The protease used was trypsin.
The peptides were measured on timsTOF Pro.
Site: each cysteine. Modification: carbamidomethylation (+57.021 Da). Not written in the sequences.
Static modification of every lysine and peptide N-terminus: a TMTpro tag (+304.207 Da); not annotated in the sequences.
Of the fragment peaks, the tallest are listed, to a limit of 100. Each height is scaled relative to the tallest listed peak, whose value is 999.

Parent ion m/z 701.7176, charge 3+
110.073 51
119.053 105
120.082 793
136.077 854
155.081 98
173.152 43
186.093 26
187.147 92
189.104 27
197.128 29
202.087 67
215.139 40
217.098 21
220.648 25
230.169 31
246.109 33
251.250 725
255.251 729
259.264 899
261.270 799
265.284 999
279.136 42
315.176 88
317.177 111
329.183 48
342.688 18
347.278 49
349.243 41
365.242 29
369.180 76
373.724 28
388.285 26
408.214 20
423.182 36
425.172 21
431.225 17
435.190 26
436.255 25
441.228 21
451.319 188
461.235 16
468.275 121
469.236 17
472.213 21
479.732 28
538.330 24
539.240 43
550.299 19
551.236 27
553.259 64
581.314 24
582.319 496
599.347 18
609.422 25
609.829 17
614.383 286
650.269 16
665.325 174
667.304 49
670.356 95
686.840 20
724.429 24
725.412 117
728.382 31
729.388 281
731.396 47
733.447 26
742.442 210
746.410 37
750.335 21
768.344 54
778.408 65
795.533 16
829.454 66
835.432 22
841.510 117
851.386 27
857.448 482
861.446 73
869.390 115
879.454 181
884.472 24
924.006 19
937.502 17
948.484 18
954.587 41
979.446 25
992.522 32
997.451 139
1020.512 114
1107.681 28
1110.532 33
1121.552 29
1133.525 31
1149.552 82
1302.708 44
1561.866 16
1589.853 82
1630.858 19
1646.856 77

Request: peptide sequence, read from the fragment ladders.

Neutral mass 2102.131 Da (precursor m/z 701.7176, 3+).

Starting from water plus a proton (19.018), the y series reads from the C-terminus:
y1 451.319: +432.301 = K(+304.21)
y2 614.383: +163.064 = Y
y3 742.442: +128.059 = Q
y4 841.510: +99.068 = V
y5 954.587: +113.077 = L/I
Spacing between the final y ion and MH+: 1148.55 = residues not identified by this step

With a proton (1.007) as the starting point, the b ladder from the N-terminus reads:
b1 468.275: +467.268 = Y with the terminal +304.21
b2 582.319: +114.044 = N
b3 729.388: +147.069 = F
b4 857.448: +128.060 = Q
b5 1020.512: +163.064 = Y
b6 1149.552: +129.040 = E

YNFQYELVQYK matches; calculated mass 2102.133 Da. Caveat: nothing in these steps tells L from I.

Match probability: 0.99
Assigned peaks:
mz,ion
136.077,imm Y
120.082,imm F
582.319,b2
857.448,b4
614.383,y2
729.388,b3
742.442,y3
451.319,y1
468.275,b1
841.510,y4
725.412,y3-NH3
1020.512,b5
1149.552,b6
829.454,a4
954.587,y5
1121.552,a6
724.429,y3-H2O
Likely also present: MNDLTIIQTTQGFCR, 3+, precursor 701.36. Ions: y4 539.240, b2 550.299, b3 665.325, y6 768.344, b4 778.408, y7 869.390, b5 879.454, y8 997.451, y9 1110.532